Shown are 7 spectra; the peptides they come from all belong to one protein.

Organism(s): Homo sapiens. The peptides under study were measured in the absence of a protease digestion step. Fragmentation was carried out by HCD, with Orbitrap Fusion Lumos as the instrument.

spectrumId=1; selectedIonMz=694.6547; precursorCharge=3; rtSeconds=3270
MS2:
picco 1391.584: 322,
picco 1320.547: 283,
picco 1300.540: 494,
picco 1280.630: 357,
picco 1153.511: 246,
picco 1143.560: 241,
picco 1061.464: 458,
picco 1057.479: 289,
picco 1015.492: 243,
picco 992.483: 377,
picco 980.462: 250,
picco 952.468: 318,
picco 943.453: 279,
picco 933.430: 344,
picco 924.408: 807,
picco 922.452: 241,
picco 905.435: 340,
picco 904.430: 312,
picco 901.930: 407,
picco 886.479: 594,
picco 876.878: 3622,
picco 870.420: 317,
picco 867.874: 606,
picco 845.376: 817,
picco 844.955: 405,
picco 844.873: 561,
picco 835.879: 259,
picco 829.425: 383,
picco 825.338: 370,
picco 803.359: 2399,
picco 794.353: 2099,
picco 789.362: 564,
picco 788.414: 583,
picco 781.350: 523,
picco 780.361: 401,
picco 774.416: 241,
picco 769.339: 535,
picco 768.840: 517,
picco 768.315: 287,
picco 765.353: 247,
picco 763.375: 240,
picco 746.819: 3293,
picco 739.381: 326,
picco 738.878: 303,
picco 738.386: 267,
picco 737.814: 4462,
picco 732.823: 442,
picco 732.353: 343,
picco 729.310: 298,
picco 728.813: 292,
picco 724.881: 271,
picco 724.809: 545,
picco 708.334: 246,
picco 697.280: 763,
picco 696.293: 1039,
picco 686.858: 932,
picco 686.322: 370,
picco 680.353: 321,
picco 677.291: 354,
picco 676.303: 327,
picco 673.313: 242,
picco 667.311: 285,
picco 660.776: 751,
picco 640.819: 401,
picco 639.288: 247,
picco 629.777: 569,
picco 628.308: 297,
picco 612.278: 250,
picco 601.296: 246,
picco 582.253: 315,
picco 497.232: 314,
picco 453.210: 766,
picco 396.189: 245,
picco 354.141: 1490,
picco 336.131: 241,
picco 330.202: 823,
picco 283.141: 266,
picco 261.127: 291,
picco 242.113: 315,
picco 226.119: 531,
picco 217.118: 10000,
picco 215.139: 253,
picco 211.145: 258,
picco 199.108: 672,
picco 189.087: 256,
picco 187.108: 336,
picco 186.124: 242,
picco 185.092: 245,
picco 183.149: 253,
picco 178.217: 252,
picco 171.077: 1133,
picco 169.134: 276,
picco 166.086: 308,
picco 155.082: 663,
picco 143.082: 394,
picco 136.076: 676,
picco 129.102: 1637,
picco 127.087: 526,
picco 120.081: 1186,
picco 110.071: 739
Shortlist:
- SEHVEDAGVHSGDATLM(ox)LPT: near certain, 99%
Labelled peaks: 217.118: y2, 737.814: b15-H2O++, 876.878: b17++, 746.819: b15++, 803.359: b16++, 794.353: b16-H2O++, 354.141: b3, 696.293: b14++, 330.202: y3, 924.408: b9, 453.210: b4, 697.280: b6, 660.776: b13++, 110.071: imm(H), 199.108: y2-H2O, 867.874: b17-H2O++, 1061.464: b10, 825.338: b8, 1391.584: b14, 582.253: b5, 261.127: int(LM(ox)), 768.315: b7, 1320.547: b13, 211.145: int(LP), 189.087: a2, 183.149: int(LP-CO), 215.139: int(TL), 336.131: b3-H2O

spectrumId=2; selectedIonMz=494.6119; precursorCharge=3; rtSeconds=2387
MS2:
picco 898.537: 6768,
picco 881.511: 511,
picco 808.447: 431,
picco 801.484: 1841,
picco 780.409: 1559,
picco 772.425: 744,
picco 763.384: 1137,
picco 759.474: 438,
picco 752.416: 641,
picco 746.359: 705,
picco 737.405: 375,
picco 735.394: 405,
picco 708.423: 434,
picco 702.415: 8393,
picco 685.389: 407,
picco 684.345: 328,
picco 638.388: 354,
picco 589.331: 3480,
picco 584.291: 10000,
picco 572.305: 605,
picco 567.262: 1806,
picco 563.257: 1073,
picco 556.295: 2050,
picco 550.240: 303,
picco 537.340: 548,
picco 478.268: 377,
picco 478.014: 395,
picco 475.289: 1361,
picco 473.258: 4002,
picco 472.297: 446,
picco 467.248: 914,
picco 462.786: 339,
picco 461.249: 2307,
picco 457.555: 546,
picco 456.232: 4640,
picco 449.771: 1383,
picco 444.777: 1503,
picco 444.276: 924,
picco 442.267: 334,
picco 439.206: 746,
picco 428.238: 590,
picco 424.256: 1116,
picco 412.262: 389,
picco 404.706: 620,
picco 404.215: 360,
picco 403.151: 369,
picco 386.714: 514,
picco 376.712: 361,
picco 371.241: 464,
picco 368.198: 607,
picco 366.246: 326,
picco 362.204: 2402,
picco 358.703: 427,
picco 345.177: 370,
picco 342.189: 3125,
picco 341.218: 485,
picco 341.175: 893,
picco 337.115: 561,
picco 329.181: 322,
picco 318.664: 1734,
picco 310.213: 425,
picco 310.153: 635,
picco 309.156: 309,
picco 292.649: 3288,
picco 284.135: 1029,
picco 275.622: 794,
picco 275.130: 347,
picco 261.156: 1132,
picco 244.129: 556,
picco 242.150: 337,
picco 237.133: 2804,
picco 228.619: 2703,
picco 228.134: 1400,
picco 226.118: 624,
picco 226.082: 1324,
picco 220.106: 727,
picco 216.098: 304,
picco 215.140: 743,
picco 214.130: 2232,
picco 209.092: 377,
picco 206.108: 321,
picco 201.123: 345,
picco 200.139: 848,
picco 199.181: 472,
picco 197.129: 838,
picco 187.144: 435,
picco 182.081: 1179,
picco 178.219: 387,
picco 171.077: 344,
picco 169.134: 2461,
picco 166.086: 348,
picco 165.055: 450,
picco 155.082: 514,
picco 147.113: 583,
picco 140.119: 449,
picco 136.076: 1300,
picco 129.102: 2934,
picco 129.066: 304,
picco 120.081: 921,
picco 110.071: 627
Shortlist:
- RGQNQPVLNITNK: near certain, 99%
Labelled peaks: 584.291: b5, 702.415: y6, 898.537: y8, 456.232: b4, 589.331: y5, 292.649: b5++, 342.189: b3, 129.102: y1-H2O, 228.619: b4++, 169.134: int(PV-CO), 362.204: y3, 214.130: b2, 556.295: a5, 801.484: y7, 567.262: b5-NH3, 780.409: b7, 228.134: int(LN), 449.771: y8++, 475.289: y4, 763.384: b7-NH3, 261.156: y2, 424.256: int(PVLN), 284.135: b5-NH3++, 341.175: b6++, 200.139: int(LN-CO), 197.129: int(PV), 439.206: b4-NH3, 215.140: int(IT), 220.106: b4-NH3++, 752.416: a7, 226.118: int(QP), 572.305: y5-NH3, 428.238: a4, 147.113: y1, 244.129: y2-NH3, 537.340: int(PVLNI), 881.511: y8-NH3, 341.218: int(LNI), 187.144: int(IT-CO), 310.213: int(PVL), 685.389: y6-NH3, 345.177: y3-NH3, 638.388: int(PVLNIT), 442.267: int(LNIT), 329.181: int(NIT), 216.098: int(TN)

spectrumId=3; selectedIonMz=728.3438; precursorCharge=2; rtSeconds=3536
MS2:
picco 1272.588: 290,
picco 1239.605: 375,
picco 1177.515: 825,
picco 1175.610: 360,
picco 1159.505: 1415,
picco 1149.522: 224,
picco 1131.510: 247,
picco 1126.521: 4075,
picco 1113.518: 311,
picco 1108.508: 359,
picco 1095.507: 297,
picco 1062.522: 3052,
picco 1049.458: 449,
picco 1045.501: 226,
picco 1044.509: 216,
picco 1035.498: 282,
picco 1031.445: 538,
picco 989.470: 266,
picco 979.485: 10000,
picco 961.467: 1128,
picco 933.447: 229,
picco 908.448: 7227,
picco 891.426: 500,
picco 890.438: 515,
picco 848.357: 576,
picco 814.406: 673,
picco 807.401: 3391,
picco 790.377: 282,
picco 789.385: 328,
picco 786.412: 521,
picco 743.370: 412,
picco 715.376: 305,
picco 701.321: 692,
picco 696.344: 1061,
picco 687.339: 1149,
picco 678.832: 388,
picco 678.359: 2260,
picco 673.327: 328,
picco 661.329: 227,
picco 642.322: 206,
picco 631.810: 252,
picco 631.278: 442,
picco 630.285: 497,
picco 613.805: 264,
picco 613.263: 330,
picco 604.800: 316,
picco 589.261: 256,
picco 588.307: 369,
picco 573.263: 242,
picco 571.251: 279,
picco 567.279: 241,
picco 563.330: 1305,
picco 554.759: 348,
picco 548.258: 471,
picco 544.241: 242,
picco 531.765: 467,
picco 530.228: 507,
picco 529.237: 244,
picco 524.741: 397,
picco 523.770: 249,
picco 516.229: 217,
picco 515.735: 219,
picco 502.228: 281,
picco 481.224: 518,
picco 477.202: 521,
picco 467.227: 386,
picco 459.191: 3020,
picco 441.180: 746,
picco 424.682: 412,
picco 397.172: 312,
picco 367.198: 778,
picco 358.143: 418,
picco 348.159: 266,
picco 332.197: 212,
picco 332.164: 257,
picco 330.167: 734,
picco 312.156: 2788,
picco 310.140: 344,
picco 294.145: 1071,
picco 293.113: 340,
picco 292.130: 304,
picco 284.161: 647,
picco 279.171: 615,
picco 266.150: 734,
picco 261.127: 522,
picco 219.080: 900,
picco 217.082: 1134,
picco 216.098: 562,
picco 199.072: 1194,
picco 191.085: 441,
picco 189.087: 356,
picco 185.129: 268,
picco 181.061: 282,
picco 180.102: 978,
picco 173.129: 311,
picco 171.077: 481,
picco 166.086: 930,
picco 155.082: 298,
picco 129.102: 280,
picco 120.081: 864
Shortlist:
- ESIM(ox)ATEDRQLF: near certain, 99%
Labelled peaks: 979.485: y8, 908.448: y7, 1126.521: y9, 807.401: y6, 1062.522: y9-CH4SO, 459.191: b4-H2O, 312.156: b3-H2O, 678.359: y5, 1159.505: b10-H2O, 563.330: y4, 199.072: b2-H2O, 217.082: b2, 961.467: y8-H2O, 696.344: precursor-CH4SO++, 166.086: y1, 219.080: int(M(ox)A), 120.081: imm(F), 1177.515: b10, 330.167: b3, 279.171: y2, 1031.445: b9-H2O, 261.127: int(IM(ox)), 477.202: b4, 890.438: y7-H2O, 530.228: b5-H2O, 891.426: y7-NH3, 1049.458: b9, 631.278: b6-H2O, 191.085: int(M(ox)A-CO), 1239.605: y10, 1175.610: y10-CH4SO, 1108.508: y9-H2O, 189.087: a2, 554.759: y9-H2O++, 789.385: y6-H2O, 1113.518: b10-CH4SO, 1272.588: b11-H2O, 790.377: y6-NH3, 502.228: int(TEDR), 348.159: int(SIM(ox)), 332.164: int(IM(ox)A), 589.261: b10++, 529.237: int(EDRQ), 661.329: y5-NH3, 1149.522: a10, 516.229: b9-H2O++

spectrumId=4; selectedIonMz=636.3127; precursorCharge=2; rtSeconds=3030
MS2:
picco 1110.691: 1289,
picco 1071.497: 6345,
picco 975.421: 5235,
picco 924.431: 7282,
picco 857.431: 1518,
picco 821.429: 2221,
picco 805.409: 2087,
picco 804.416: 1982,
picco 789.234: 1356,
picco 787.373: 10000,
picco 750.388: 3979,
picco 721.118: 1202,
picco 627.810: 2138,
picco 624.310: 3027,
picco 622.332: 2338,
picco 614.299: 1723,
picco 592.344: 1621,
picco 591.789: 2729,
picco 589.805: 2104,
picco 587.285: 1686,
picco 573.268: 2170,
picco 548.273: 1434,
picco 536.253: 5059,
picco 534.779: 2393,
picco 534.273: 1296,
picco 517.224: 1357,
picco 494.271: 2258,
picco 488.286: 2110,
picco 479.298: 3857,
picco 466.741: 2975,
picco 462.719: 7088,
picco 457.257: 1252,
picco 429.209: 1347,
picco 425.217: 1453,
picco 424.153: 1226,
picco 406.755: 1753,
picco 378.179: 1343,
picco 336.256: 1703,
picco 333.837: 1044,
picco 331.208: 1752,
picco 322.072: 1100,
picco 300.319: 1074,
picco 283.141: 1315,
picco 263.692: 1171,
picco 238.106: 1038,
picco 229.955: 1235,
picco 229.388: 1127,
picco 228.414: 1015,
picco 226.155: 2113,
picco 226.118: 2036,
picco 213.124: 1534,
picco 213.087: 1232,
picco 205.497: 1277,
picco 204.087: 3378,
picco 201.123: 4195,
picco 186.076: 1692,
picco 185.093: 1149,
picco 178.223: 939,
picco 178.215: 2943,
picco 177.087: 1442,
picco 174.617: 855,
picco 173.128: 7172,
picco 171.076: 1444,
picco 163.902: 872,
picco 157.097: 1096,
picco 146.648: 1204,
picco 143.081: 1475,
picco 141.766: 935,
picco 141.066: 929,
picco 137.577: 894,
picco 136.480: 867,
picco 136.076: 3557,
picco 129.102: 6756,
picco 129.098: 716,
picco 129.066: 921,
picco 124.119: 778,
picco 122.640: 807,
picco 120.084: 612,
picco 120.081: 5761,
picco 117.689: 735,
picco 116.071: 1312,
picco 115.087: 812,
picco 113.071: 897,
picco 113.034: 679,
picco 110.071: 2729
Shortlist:
- SLFHYRQYSA: near certain, 99%
Labelled peaks: 787.373: y6, 924.431: y7, 173.128: a2, 462.719: y7++, 1071.497: y8, 120.081: imm(F), 536.253: y8++, 201.123: b2, 136.076: imm(Y), 624.310: y5, 466.741: b7++, 110.071: imm(H), 591.789: b9++, 804.416: b6, 177.087: y2, 548.273: b8++

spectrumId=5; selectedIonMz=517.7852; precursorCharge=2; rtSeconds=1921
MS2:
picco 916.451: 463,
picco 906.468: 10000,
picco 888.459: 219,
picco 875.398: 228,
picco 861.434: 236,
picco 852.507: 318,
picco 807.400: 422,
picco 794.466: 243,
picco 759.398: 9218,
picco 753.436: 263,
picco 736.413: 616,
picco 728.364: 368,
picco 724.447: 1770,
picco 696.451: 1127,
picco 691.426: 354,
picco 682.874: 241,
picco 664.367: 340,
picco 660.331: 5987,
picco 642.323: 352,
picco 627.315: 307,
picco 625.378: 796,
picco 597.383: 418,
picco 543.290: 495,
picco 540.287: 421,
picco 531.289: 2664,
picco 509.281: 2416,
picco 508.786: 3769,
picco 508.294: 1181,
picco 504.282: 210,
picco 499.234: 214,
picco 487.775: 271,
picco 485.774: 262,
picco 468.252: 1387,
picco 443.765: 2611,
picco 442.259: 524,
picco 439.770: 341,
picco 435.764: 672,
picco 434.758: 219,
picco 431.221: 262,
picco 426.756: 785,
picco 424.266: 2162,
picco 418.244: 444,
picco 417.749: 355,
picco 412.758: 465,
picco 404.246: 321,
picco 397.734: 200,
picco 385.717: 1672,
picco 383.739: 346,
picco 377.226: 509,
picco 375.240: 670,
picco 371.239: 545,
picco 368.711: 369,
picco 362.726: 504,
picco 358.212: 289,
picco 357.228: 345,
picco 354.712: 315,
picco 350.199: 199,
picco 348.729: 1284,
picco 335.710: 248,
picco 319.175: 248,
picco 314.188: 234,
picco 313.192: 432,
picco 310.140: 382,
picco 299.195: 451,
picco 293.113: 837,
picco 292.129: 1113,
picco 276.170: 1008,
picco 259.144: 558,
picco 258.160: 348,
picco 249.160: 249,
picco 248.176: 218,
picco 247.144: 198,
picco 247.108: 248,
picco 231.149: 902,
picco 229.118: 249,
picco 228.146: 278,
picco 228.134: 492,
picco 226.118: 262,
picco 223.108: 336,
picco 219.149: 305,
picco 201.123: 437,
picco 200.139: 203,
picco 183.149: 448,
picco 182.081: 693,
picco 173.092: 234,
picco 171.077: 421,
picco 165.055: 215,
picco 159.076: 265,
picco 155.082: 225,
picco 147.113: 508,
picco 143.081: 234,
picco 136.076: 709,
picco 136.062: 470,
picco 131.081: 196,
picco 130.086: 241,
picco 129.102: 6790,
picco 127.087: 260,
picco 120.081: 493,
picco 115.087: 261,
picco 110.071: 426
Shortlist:
- KFVEGAREV: near certain, 99%
Labelled peaks: 906.468: y8, 759.398: y7, 660.331: y6, 531.289: y5, 385.717: b7-H2O++, 276.170: b2, 375.240: b3, 259.144: b2-NH3, 543.290: b5-H2O, 120.081: imm(F), 642.323: y6-H2O, 258.160: b2-H2O, 357.228: b3-H2O, 219.149: int(FV-CO), 358.212: b3-NH3, 228.146: int(AR), 229.118: y2-H2O, 888.459: y8-H2O, 248.176: a2, 504.282: b4, 247.144: int(FV)

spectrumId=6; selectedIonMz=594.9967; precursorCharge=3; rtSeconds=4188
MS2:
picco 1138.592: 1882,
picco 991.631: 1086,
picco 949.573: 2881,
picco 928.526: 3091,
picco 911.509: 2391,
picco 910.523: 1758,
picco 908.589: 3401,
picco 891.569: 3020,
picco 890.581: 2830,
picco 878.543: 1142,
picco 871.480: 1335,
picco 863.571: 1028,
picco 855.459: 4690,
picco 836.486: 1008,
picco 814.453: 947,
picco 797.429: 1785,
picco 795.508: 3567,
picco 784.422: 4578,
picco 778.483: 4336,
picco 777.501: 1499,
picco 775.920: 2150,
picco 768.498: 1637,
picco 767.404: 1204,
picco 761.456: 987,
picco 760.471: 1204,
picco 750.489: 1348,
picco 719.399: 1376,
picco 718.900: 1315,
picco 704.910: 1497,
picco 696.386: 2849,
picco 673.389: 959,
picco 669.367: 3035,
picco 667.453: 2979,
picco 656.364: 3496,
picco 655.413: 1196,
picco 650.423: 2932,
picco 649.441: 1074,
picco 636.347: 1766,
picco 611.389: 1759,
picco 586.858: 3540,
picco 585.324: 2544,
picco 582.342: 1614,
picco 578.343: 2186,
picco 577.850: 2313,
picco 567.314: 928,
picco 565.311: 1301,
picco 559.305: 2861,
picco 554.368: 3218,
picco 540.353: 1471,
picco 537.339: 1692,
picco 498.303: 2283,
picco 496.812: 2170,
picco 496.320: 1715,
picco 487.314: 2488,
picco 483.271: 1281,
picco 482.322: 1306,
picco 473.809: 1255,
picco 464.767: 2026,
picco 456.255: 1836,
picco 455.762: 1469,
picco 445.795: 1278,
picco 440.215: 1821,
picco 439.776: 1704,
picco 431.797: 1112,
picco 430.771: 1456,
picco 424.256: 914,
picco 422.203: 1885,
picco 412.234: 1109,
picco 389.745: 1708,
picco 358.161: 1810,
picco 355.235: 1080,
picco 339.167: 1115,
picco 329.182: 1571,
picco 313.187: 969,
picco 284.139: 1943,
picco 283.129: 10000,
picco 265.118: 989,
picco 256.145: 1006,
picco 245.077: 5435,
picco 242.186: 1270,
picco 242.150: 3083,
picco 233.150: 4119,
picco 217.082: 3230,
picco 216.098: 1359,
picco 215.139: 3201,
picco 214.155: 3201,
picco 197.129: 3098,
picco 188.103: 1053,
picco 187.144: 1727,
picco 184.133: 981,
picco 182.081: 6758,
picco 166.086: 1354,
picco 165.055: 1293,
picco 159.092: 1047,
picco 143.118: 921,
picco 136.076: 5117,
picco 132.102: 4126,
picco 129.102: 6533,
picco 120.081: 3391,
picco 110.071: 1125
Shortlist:
- DELKVAQAPWKAVNTL: near certain, 99%
Labelled peaks: 245.077: b2, 855.459: b8, 784.422: b7, 132.102: y1, 233.150: y2, 656.364: b6, 217.082: a2, 215.139: y2-H2O, 928.526: y8, 669.367: b12++, 696.386: int(PWKAVN), 585.324: b5, 775.920: b14++, 464.767: y8++, 1138.592: b10, 456.255: y8-NH3++, 358.161: b3, 910.523: y8-H2O, 582.342: int(PWKAV), 329.182: y3-H2O, 455.762: y8-H2O++, 719.399: b13++ M+1, 718.900: b13++, 483.271: int(APWK), 412.234: int(PWK), 159.092: imm(W), 814.453: y7-NH3, 567.314: b5-H2O
Probably co-isolated: QLIKAIQLTY (2+, m/z 595.86): 182.081: y1, 242.150: b2, 283.129: y2, 355.235: b3, 554.368: b5, 667.453: b6, 795.508: b7, 836.486: y7, 908.589: b8, 949.573: y8

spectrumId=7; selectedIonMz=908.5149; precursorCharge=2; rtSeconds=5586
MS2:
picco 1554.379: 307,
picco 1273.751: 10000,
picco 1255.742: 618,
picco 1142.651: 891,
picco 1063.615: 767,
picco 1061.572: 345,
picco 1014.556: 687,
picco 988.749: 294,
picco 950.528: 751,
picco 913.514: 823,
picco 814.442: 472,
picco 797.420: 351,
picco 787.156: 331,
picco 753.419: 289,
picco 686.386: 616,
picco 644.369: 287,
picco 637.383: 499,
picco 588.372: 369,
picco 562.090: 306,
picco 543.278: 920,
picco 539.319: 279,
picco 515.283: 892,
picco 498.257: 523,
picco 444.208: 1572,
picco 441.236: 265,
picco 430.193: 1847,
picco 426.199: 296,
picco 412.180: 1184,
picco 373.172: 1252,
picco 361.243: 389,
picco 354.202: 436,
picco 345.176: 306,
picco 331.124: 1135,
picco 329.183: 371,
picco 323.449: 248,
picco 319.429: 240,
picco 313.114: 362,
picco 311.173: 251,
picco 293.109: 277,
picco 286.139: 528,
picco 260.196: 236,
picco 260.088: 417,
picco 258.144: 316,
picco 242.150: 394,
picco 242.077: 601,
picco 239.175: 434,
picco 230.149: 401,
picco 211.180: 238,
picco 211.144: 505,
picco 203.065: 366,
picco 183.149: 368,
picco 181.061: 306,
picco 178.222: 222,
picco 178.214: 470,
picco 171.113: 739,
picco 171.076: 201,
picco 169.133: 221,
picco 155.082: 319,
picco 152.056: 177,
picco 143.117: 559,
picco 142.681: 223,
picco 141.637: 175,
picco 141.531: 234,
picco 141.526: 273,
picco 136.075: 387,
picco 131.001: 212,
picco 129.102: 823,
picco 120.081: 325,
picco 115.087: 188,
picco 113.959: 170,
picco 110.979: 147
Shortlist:
- AVDSGIPLLTNFQVTKL: near certain, 99%
Labelled peaks: 1273.751: y11, 430.193: b5, 373.172: b4, 412.180: b5-H2O, 543.278: b6, 515.283: a6, 1063.615: y9, 950.528: y8, 171.113: b2, 1255.742: y11-H2O, 686.386: int(PLLTNF), 242.077: int(DSG-H2O), 143.117: a2, 286.139: b3, 211.144: int(IP), 637.383: y11++, 260.088: int(DSG), 230.149: int(TK), 361.243: y3, 329.183: int(LTN), 588.372: y5, 183.149: int(IP-CO), 203.065: int(DS), 120.081: imm(F), 258.144: a3, 345.176: a4, 753.419: b8, 539.319: int(PLLTN), 311.173: int(LTN-H2O), 260.196: y2

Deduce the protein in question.
Carbamoyl-phosphate synthase [ammonia], mitochondrial (CPS1, P31327).

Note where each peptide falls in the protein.
RGQNQPVLNITNK (316-328), ESIMATEDRQLF (539-550), DELKVAQAPWKAVNTL (1097-1112), KFVEGAREV (1168-1176), SEHVEDAGVHSGDATLMLPT (1193-1212), AVDSGIPLLTNFQVTKL (1456-1472), SLFHYRQYSA (1487-1496).

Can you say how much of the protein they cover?
97 of 1500 residues; coverage 6%.